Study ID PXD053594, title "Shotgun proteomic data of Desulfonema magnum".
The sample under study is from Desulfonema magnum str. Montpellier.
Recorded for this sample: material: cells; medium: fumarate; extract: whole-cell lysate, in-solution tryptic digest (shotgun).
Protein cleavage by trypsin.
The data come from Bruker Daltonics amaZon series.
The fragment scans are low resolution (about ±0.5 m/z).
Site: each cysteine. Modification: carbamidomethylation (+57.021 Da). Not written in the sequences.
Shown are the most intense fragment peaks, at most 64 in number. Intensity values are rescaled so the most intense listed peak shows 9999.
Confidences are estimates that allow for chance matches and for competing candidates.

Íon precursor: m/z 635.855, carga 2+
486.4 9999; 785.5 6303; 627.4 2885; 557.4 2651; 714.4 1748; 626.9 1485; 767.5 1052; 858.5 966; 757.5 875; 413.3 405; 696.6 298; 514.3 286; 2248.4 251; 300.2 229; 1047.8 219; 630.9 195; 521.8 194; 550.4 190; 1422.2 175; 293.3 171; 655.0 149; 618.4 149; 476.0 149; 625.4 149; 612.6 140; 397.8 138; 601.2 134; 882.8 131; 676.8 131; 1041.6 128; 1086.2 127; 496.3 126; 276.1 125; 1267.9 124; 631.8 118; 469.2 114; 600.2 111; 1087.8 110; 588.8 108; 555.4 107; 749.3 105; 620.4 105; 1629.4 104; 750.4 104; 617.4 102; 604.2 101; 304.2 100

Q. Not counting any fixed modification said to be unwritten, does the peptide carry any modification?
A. The answer is no.

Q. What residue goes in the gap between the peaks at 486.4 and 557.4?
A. The spacing comes out at 71.0. That corresponds to alanine (A), residue mass 71.0.

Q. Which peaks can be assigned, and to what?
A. 300.2 b(3) | 413.3 b(4) | 486.4 y(4) | 514.3 b(5) | 557.4 y(5) | 625.4 b(6)-H2O | 626.9 precursor-H2O++ | 696.6 b(7)-H2O | 714.4 b(7) | 757.5 y(7) | 767.5 b(8)-H2O | 785.5 b(8) | 858.5 y(8)

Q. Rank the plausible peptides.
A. ALDLTEAAPIEK
Probability: 0.99
Lower-ranked matches: -

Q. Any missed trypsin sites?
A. Missed sites: 0.